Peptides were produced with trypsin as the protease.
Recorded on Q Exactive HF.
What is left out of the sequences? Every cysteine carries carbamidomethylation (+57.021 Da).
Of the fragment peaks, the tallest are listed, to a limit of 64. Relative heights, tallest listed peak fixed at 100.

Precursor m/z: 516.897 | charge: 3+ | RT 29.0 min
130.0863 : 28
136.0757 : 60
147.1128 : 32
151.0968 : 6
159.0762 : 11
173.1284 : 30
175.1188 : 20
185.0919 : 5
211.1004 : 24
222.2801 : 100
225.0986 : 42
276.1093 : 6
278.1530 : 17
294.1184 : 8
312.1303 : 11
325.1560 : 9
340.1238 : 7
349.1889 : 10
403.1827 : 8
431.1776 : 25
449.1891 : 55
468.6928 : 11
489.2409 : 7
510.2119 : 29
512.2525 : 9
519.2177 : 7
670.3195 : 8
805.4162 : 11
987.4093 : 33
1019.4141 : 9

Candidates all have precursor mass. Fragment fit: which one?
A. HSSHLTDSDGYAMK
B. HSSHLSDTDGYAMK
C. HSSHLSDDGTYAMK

The answer is C, HSSHLSDDGTYAMK. Matched b and y ion counts: 9 for A, 10 for B and 12 for C.

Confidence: 0.99
Matched peaks:
imm. Y	136.0757
b4	449.1891
b2	225.0986
y9	987.4093
y1	147.1128
b10-H2O^2	510.2119
y1-NH3	130.0863
b4-H2O	431.1776
y2	278.1530
b9^2	468.6928
internal GT	159.0762
b3	312.1303
y3	349.1889
y4	512.2525
b6^2	325.1560
b10-H2O	1019.4141
y6	670.3195
b3-H2O	294.1184
b10^2	519.2177